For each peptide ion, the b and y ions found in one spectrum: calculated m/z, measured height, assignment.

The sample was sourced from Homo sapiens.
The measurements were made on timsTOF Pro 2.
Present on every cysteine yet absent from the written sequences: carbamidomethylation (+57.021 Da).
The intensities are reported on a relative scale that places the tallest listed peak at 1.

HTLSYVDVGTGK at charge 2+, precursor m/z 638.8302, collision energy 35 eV
305.182; 0.76 [y(3)] | 362.203; 0.42 [y(4)] | 461.272; 0.76 [y(5)] | 675.367; 0.42 [y(7)] |
816.389; 0.63 [b(7)] | 838.430; 0.58 [y(8)] | 915.457; 0.77 [b(8)] | 925.463; 0.52 [y(9)] |
1038.547; 1.00 [y(10)] | 1073.526; 0.66 [b(10)] | 1139.594; 0.78 [y(11)]

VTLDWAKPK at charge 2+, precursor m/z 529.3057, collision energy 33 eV
244.166; 0.25 [y(2)] | 372.261; 0.30 [y(3)] | 429.234; 0.16 [b(4)] | 443.298; 0.21 [y(4)] |
615.314; 0.15 [b(5)] | 629.377; 0.17 [y(5)] | 744.404; 1.00 [y(6)] | 857.488; 0.35 [y(7)] |
958.536; 0.13 [y(8)]

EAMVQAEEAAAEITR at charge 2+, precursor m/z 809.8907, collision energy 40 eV
201.087; 0.13 [b(2)] | 276.167; 0.15 [y(2)] | 332.127; 1.00 [b(3)] | 389.251; 0.11 [y(3)] |
431.196; 0.26 [b(4)] | 518.293; 0.34 [y(4)] | 559.254; 0.31 [b(5)] | 589.330; 0.14 [y(5)] |
630.292; 0.18 [b(6)] | 660.367; 0.41 [y(6)] | 731.405; 0.16 [y(7)] | 759.334; 0.09 [b(7)] |
860.447; 0.37 [y(8)] | 888.377; 0.14 [b(8)] | 959.414; 0.15 [b(9)] | 989.490; 0.49 [y(9)] |
1030.451; 0.11 [b(10)] | 1060.527; 0.68 [y(10)] | 1101.488; 0.05 [b(11)] | 1188.585; 0.38 [y(11)] |
1230.531; 0.08 [b(12)] | 1287.654; 0.07 [y(12)] | 1343.615; 0.06 [b(13)] | 1418.694; 0.07 [y(13)]

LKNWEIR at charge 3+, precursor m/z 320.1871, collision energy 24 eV
288.203; 0.50 [y(2)] | 356.229; 0.39 [b(3)] | 417.246; 0.52 [y(3)] | 423.235; 0.38 [y(6)^2+] |
603.325; 1.00 [y(4)] | 671.351; 0.39 [b(5)] | 717.368; 0.43 [y(5)]